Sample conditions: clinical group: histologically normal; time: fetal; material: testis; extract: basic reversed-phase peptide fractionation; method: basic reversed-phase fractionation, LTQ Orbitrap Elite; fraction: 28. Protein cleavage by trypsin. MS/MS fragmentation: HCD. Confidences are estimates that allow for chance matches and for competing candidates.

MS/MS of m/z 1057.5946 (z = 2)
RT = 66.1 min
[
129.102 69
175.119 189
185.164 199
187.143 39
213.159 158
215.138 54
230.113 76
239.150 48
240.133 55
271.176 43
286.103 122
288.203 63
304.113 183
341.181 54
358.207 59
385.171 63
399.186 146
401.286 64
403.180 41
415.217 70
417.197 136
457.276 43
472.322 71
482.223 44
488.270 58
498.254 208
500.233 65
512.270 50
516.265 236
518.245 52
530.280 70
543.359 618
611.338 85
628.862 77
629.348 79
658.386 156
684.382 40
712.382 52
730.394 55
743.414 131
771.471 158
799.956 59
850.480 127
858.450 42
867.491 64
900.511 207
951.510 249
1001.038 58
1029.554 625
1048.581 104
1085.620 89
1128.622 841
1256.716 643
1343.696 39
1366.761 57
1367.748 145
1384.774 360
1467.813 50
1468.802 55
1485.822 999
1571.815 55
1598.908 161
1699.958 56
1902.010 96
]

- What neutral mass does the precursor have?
  Evaluating 2 × (m/z − 1.00728) gives 2113.175 Da.

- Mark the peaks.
  175.119 → y(1)
288.203 → y(2)
401.286 → y(3)
472.322 → y(4)
543.359 → y(5)
658.386 → y(6)
771.471 → y(7)
900.511 → y(8)
1029.554 → y(9)
1128.622 → y(10)
1256.716 → y(11)
628.862 → y(11)(2+)
1384.774 → y(12)
1485.822 → y(13)
743.414 → y(13)(2+)
1598.908 → y(14)
799.956 → y(14)(2+)
1699.958 → y(15)
850.480 → y(15)(2+)
1902.010 → y(17)
951.510 → y(17)(2+)
1001.038 → y(18)(2+)
213.159 → b(2)
415.217 → b(4)
516.265 → b(5)
629.348 → b(6)
730.394 → b(7)
858.450 → b(8)
1085.620 → b(10)
1343.696 → b(12)
1571.815 → b(14)
271.176 → y(2)-17
1366.761 → y(12)-18
1367.748 → y(12)-17
684.382 → y(12)-17(2+)
1467.813 → y(13)-18
1468.802 → y(13)-17
498.254 → b(5)-18
611.338 → b(6)-18
712.382 → b(7)-18
185.164 → a(2)
488.270 → a(5)
1048.581 → p-18(2+)
187.143 → TI-28 internal
215.138 → TI internal
230.113 → TQ internal
286.103 → SDT-18 internal
304.113 → SDT internal
358.207 → TQK internal
403.180 → VSDT internal
417.197 → SDTI internal
457.276 → TQKV internal

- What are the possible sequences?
  LVSDTITQKVEEIDAAILR
Probability: 0.99

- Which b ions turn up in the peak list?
  b2, b4, b5, b6, b7, b8, b10, b12 and b14.

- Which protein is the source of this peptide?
  Dystonin (DST, Q03001), residues 5811 to 5829.